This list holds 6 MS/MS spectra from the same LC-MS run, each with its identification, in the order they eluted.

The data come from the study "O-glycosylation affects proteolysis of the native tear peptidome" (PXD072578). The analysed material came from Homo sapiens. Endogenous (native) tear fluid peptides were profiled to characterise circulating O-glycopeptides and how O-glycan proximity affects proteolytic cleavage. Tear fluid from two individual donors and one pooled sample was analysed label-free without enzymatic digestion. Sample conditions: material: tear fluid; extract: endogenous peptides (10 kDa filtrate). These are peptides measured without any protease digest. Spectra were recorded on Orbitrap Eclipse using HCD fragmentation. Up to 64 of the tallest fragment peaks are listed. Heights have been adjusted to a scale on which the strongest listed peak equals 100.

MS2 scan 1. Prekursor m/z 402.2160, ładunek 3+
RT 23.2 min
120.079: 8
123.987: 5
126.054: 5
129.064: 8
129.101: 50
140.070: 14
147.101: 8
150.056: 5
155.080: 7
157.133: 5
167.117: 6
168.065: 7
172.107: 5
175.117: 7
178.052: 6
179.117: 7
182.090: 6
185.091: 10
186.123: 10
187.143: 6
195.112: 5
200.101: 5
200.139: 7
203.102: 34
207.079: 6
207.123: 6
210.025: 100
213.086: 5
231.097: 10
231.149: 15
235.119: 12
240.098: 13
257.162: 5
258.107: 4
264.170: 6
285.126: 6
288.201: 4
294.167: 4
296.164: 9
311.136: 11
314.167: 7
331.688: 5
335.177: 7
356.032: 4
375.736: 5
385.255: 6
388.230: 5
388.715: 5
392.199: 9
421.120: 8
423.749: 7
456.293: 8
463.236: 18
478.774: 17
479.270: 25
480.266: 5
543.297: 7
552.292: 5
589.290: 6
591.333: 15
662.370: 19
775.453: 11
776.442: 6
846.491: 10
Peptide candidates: {"TEQALAKAGKGM": 0.99}
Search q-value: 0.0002
Peaks accounted for: y1 at 150.056, y2 at 207.079, y3 at 335.177, y4 at 392.199, y5 at 463.236, y6 at 591.333, y6(2+) at 296.164, y7 at 662.370, y7(2+) at 331.688, y8 at 775.453, y8(2+) at 388.230, y9 at 846.491, y9(2+) at 423.749, y11(2+) at 552.292, b2 at 231.097, y10-NH3(2+) at 479.270, y11-H2O(2+) at 543.297, b2-H2O at 213.086, a2 at 203.102, internal-KAG at 257.162, internal-KAGK at 385.255

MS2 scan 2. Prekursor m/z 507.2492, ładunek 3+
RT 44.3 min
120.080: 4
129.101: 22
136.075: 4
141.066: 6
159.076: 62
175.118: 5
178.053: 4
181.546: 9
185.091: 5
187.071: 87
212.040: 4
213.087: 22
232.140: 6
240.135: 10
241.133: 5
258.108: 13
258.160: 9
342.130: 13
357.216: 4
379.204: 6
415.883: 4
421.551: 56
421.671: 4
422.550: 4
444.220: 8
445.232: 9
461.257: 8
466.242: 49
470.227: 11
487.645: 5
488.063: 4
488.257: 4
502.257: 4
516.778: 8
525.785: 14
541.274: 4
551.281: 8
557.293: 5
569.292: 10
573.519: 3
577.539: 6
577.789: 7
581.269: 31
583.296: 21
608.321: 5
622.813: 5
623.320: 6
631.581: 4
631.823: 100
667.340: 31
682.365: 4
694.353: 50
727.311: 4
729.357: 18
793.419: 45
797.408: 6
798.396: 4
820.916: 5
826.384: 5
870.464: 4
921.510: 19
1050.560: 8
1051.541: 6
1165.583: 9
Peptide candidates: {"DAAPDEKVLDSGFR": 0.99}
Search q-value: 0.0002
Peaks accounted for: y1 at 175.118, y3 at 379.204, y4 at 466.242, y5 at 581.269, y6 at 694.353, y7 at 793.419, y8 at 921.510, y8(2+) at 461.257, y9 at 1050.560, y9(2+) at 525.785, y10 at 1165.583, y10(2+) at 583.296, y11(2+) at 631.823, y11(3+) at 421.551, y12(2+) at 667.340, y12(3+) at 445.232, b2 at 187.071, b3 at 258.108, b8 at 826.384, y9-H2O(2+) at 516.778, y11-H2O(2+) at 622.813, y11-NH3(2+) at 623.320, a2 at 159.076, a8 at 798.396, internal-PD-CO at 185.091, internal-PD at 213.087, internal-AAP at 240.135, internal-PDE at 342.130, internal-EKV at 357.216, internal-PDEK at 470.227, internal-PDEKV at 569.292, Imm-F at 120.080

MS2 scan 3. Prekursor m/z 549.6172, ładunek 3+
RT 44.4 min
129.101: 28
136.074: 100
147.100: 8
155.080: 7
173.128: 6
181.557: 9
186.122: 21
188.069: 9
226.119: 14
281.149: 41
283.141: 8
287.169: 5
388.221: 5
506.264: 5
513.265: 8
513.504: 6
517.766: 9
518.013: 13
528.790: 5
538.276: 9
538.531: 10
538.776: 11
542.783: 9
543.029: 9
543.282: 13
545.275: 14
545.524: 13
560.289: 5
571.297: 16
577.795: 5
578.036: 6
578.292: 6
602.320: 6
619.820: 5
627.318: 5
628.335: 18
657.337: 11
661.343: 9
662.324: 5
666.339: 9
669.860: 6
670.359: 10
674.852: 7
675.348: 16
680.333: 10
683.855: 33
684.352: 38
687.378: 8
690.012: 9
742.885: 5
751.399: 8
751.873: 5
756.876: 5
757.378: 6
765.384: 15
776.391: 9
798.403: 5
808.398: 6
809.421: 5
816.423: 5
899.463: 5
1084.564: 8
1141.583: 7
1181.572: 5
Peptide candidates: {"GKTTYEKYLGPQYV": 0.99}
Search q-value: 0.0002
Peaks accounted for: y2 at 281.149, y4 at 506.264, b2 at 186.122, b3 at 287.169, b4 at 388.221, b6 at 680.333, b9 at 1084.564, b9(2+) at 542.783, b10 at 1141.583, b10(2+) at 571.297, b11(2+) at 619.820, b12(2+) at 683.855, b13(2+) at 765.384, b6-H2O at 662.324, b12-H2O(2+) at 674.852, b12-NH3(2+) at 675.348, b13-NH3(2+) at 756.876, internal-GP at 155.080, internal-PQ at 226.119, internal-GPQ at 283.141, Imm-Y at 136.074, b12(2+) 13C at 684.352, b13-NH3(2+) 13C at 757.378

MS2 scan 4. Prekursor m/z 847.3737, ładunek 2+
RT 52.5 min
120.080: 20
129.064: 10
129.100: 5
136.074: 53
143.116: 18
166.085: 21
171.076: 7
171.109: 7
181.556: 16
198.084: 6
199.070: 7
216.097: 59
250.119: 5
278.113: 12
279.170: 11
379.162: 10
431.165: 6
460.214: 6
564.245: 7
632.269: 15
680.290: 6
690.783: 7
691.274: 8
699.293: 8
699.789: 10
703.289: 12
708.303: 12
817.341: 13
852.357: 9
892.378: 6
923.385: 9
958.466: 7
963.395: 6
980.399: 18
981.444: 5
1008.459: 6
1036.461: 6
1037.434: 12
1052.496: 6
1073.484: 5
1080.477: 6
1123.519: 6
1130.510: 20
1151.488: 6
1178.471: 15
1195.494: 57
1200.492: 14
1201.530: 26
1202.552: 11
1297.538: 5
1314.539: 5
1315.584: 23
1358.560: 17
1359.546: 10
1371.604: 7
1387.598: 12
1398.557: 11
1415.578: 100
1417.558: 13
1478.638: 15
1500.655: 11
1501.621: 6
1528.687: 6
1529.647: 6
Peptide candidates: {"TNYNAGDRSTDYGIF": 0.99}
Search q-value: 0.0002
Peaks accounted for: y1 at 166.085, y2 at 279.170, y8 at 958.466, y9 at 1073.484, y10 at 1130.510, y11 at 1201.530, y12 at 1315.584, y13 at 1478.638, b2 at 216.097, b3 at 379.162, b5 at 564.245, b8 at 892.378, b10 at 1080.477, b11 at 1195.494, b12 at 1358.560, b13 at 1415.578, b13(2+) at 708.303, b14 at 1528.687, b2-H2O at 198.084, b2-NH3 at 199.070, b11-NH3 at 1178.471, b13-NH3 at 1398.557, b13-H2O(2+) at 699.293, b13-NH3(2+) at 699.789, internal-AG at 129.064, internal-NY-CO at 250.119, internal-NY at 278.113, internal-DRST at 460.214, Imm-F at 120.080, Imm-Y at 136.074

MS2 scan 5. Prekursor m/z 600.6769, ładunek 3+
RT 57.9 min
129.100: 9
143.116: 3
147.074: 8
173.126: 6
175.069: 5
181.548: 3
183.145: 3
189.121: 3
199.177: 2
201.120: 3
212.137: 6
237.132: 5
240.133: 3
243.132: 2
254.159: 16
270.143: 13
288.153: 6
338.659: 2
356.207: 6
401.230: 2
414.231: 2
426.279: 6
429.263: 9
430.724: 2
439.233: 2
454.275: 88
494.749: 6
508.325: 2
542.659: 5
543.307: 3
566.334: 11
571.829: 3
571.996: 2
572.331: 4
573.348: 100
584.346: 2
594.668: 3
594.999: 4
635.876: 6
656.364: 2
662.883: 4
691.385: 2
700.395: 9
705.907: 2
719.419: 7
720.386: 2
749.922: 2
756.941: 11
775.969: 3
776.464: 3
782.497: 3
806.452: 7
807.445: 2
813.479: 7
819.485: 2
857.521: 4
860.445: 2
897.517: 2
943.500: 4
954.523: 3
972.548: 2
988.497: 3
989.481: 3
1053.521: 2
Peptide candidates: {"SSLLEKGLDGAKKAVGGLG": 0.90}
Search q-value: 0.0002
Peaks accounted for: y2 at 189.121, y10 at 857.521, y10(2+) at 429.263, y11 at 972.548, y13(2+) at 571.829, y14(2+) at 635.876, y15(2+) at 700.395, y16(2+) at 756.941, y17(2+) at 813.479, y17(3+) at 542.659, b2 at 175.069, b3 at 288.153, b9 at 943.500, b17(2+) at 806.452, y7-NH3 at 584.346, y11-H2O at 954.523, b3-H2O at 270.143, b14-NH3(2+) at 691.385, a2 at 147.074, prec-H2O(3+) at 594.668, prec-NH3(3+) at 594.999, internal-KGLD at 414.231

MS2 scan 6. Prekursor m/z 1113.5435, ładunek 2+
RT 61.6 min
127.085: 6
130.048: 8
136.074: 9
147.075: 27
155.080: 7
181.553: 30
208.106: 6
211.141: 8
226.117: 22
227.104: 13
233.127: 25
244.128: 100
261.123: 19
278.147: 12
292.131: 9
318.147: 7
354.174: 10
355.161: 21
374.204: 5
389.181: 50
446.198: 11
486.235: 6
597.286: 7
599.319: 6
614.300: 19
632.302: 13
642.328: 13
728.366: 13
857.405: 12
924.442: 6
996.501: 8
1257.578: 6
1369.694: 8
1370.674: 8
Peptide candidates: {"GPYQPVPEQPLYPQPYQPQ": 0.90}
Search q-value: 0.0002
Peaks accounted for: y1 at 147.075, y2 at 244.128, y5 at 632.302, y7 at 857.405, b2 at 155.080, b3 at 318.147, b4 at 446.198, b6 at 642.328, b12 at 1369.694, y1-NH3 at 130.048, y2-H2O at 226.117, y2-NH3 at 227.104, y3-H2O at 354.174, y3-NH3 at 355.161, a2 at 127.085, internal-PL at 211.141, internal-PY-CO at 233.127, internal-PY at 261.123, internal-PLY at 374.204, internal-PYQ at 389.181, internal-PYQP at 486.235, internal-PLYPQ at 599.319, Imm-Y at 136.074